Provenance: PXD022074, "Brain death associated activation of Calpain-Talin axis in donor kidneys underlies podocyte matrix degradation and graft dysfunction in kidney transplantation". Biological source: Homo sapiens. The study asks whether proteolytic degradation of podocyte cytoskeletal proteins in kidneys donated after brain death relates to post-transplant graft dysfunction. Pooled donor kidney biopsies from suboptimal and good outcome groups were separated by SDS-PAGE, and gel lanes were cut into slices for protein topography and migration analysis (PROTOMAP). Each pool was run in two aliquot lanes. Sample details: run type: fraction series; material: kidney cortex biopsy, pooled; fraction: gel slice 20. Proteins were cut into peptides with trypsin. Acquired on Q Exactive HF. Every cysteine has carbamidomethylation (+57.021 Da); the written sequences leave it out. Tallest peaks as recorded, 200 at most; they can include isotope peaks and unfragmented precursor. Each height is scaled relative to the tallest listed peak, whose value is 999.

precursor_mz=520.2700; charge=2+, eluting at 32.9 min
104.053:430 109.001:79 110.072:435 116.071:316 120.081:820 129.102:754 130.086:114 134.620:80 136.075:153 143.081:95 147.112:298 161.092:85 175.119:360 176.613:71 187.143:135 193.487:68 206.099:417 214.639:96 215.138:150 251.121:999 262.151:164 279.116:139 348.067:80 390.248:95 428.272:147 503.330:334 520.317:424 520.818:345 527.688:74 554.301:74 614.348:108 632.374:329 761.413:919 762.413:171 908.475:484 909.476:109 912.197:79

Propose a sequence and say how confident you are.
MFEELKSR
Estimated probability: 90%

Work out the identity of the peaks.
y1 = 175.12; y2 = 262.15; y3 = 390.25; y4 = 503.33; y5 = 632.37; y6 = 761.41; y7 = 908.48; b2 = 279.12; a2 = 251.12; imm. M = 104.05; imm. F = 120.08; y6 iso1 = 762.41; y7 iso1 = 909.48

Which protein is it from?
Tetranectin (CLEC3B, P05452), residues 43 to 50.

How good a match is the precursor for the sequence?
The deviation from the calculated m/z of 520.2657 is +8.3 ppm.

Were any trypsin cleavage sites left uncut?
Total missed: 1 (after K6).

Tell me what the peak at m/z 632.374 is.
The ion y5 gives the peak at m/z 632.374; it corresponds to the last 5 residues (ELKSR), charge 1+.